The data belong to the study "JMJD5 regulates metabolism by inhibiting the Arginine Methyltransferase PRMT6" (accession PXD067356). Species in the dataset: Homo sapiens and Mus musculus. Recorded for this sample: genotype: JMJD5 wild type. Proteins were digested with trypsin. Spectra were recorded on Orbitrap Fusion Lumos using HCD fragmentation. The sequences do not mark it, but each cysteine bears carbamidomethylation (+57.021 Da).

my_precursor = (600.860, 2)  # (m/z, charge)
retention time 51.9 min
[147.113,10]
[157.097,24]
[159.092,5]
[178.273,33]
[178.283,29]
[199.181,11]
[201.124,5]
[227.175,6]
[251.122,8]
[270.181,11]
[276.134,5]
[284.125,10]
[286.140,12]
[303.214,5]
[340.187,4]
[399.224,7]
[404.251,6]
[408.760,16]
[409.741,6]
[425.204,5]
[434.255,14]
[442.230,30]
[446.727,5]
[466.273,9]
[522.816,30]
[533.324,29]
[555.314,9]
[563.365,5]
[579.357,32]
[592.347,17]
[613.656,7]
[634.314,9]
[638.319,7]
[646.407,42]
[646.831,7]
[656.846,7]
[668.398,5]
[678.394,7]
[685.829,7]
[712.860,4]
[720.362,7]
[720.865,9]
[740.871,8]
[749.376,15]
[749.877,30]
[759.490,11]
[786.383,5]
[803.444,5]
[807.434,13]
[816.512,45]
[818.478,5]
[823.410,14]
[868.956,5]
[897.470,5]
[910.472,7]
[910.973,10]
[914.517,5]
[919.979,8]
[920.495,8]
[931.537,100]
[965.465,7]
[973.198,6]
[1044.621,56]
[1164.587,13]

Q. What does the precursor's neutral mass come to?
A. M = (m/z − 1.00728) × 2 = 1199.705 Da.

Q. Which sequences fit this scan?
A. [+43.0058]-IIDGLLVMRK, 0.85

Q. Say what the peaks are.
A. {"931.537": "y8", "1044.621": "y9", "816.512": "y7", "646.407": "y5", "522.816": "y9(2+)", "442.230": "b4", "533.324": "y4", "157.097": "b1", "592.347": "precursor-NH3(2+)", "408.760": "y7(2+)", "434.255": "y3", "286.140": "internal IDG", "199.181": "internal LL-CO", "270.181": "b2", "759.490": "y6", "147.113": "y1", "555.314": "b5", "466.273": "y8(2+)", "399.224": "internal IDGL", "227.175": "internal LL", "668.398": "b6", "303.214": "y2", "914.517": "y8-NH3"}

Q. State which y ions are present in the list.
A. y1, y2, y3, y4, y5, y6, y7, y8 and y9.

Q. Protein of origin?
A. Peptidyl-prolyl cis-trans isomerase H (PPIH, O43447, Homo sapiens), residues 144 to 153; it is shared, with other genes numbering 3.